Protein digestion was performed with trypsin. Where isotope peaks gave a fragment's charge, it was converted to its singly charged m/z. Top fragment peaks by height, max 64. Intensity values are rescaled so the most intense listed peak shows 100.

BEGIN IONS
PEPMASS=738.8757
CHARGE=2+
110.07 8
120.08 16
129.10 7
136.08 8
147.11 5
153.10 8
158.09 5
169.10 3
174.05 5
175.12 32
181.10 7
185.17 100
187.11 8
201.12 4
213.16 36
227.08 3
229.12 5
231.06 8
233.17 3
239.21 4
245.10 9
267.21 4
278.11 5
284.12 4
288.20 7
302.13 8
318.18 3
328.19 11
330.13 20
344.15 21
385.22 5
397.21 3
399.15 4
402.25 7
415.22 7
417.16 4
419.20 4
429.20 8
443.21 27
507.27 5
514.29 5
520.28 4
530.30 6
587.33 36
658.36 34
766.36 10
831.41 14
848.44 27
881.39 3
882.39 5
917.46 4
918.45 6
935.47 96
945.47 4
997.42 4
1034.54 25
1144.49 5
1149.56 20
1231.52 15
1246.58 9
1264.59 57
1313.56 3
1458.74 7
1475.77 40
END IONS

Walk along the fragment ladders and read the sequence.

Neutral precursor mass: 1475.737 Da, from m/z 738.8757 at charge 2+.

y-ion series, C-terminus onward, starting at 19.018 (water plus a proton):
y1 175.12: +156.10 = R
y2 288.20: +113.08 = L/I
y3 402.25: +114.05 = N
y4 530.30: +128.05 = Q
y5 587.33: +57.03 = G
y6 658.36: +71.03 = A
y7 848.44: +190.08 = W(+3.99)
y8 935.47: +87.03 = S
y9 1034.54: +99.07 = V
y10 1149.56: +115.02 = D
y11 1264.59: +115.03 = D
How far from the last y ion to MH+? 212.15 = a gap (could be L/I + V, in either order)

The b-ion series, read from the N-terminus, with a start of 1.007 (one proton):
b2 213.16: +212.15 = a gap (could be L/I + V, in either order)
b3 328.19: +115.03 = D
b4 443.21: +115.02 = D

Sequence with mass gaps: (212.15 Da)DDVSW[Trp->Kynurenin]AGQNLR. Each L may be isoleucine.

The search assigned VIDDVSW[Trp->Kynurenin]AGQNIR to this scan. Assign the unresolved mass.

212.15 Da is VI, whose residues add up to 212.152.
Whole peptide: calculated 1475.737 Da, measured 1475.737.

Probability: 0.90
Annotated peaks: y1-NH3 (158.09) | int(VS-H2O) (169.10) | y1 (175.12) | a2 (185.17) | int(VS) (187.11) | int(ID-CO) (201.12) | b2 (213.16) | int(ID) (229.12) | int(DD) (231.06) | int(SW[Trp->Kynurenin]) (278.11) | int(DVS-H2O) (284.12) | y2 (288.20) | int(DVS) (302.13) | b3 (328.19) | int(DDV) (330.13) | int(IDD) (344.15) | y3-NH3 (385.22) | y3 (402.25) | a4 (415.22) | int(DDVS) (417.16) | b4 (443.21) | y4 (530.30) | y5 (587.33) | y6 (658.36) | y7-NH3 (831.41) | y7 (848.44) | y8-H2O (917.46) | y8-NH3 (918.45) | y8 (935.47) | y9 (1034.54) | y10 (1149.56) | y11-H2O (1246.58) | y11 (1264.59)